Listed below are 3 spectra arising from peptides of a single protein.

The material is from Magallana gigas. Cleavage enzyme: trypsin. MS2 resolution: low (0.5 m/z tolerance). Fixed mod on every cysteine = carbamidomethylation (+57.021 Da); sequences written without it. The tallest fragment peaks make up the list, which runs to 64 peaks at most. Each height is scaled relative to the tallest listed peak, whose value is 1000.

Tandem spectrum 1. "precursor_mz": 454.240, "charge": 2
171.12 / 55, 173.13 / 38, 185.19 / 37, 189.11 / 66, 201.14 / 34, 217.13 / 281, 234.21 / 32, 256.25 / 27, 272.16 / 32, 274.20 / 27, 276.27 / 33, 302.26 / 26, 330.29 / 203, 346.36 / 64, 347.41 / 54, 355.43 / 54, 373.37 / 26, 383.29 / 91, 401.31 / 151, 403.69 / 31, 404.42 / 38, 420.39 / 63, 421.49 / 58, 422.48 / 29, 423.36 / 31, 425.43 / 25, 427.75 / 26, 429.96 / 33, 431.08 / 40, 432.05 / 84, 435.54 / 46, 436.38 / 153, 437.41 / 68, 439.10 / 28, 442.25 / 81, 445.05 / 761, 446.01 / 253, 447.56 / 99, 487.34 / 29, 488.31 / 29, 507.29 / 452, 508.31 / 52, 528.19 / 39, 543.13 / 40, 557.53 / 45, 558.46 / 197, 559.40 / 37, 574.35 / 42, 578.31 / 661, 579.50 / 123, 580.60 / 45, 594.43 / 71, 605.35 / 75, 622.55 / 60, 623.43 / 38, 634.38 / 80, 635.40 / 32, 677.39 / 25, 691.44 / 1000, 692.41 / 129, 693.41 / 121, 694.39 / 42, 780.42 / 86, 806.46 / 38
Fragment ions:
  234.21 y2+
  507.29 y5+
  578.31 y6+
  691.44 y7+
  806.46 y8+
  217.13 b2+
  330.29 b3+
  401.31 b4+
  488.31 b5+
  383.29 b4-H2O+
  189.11 a2+
  302.26 a3+
  445.05 prec-H2O++
  508.31 y5+ isotope
  579.50 y6+ isotope
  692.41 y7+ isotope
Candidate peptides:
  TDLASSVSK [confident]

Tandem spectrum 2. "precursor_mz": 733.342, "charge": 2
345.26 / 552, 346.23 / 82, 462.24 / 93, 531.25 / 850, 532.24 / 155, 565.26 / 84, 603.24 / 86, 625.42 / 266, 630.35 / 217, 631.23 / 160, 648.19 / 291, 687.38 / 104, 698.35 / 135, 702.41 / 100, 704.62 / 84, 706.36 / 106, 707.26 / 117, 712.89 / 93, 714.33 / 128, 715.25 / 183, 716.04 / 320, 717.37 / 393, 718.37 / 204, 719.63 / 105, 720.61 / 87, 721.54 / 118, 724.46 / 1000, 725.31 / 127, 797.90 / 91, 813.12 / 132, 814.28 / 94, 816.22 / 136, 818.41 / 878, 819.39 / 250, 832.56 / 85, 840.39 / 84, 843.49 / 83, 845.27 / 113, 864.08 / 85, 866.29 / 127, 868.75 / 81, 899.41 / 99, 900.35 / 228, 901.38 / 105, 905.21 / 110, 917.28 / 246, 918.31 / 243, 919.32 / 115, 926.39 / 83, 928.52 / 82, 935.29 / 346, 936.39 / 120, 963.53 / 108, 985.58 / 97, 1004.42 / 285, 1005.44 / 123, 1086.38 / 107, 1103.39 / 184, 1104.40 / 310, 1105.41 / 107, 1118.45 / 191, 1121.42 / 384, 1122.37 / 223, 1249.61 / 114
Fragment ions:
  345.26 y3+
  531.25 y4+
  630.35 y5+
  717.37 y6+
  818.41 y7+
  1004.42 y8+
  1118.45 y9+
  1249.61 y10+
  625.42 y10++
  462.24 b4+
  648.19 b5+
  935.29 b8+
  1121.42 b9+
  917.28 b8-H2O+
  1103.39 b9-H2O+
  1104.40 b9-NH3+
  724.46 prec-H2O++
  532.24 y4+ isotope
  718.37 y6+ isotope
  819.39 y7+ isotope
  936.39 b8+ isotope
  1005.44 y8+ isotope
  1105.41 b9-NH3+ isotope
  1122.37 b9+ isotope
Candidate peptides:
  TDMNWTSVWPTK [confident]

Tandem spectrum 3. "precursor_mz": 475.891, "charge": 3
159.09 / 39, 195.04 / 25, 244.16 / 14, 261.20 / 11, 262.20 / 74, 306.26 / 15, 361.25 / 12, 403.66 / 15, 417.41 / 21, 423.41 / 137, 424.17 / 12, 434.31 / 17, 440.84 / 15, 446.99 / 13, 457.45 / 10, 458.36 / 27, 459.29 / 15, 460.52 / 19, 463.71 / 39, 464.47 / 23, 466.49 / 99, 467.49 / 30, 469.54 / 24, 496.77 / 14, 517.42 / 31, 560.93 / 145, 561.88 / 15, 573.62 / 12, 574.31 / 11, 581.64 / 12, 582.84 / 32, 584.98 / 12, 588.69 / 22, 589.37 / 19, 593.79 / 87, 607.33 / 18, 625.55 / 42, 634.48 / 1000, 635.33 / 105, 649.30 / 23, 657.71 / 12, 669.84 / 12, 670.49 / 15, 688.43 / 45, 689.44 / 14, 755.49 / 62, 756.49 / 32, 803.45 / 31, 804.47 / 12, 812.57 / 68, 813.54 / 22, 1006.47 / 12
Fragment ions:
  262.20 y2+
  517.42 y9++
  560.93 y10++
  634.48 y11++
  159.09 b2+
  582.84 b11++
  423.41 b8-H2O++ or y11+++
Candidate peptides:
  SAFSNLKDEGDSR [confident]

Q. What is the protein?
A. Small ribosomal subunit protein mS35 mitochondrial conserved domain-containing protein (A0A8W8JKB5).

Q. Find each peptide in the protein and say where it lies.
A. TDMNWTSVWPTK (78-89), TDLASSVSK (295-303), SAFSNLKDEGDSR (322-334).

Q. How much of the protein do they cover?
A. In residues: 34 of 350, or 10%.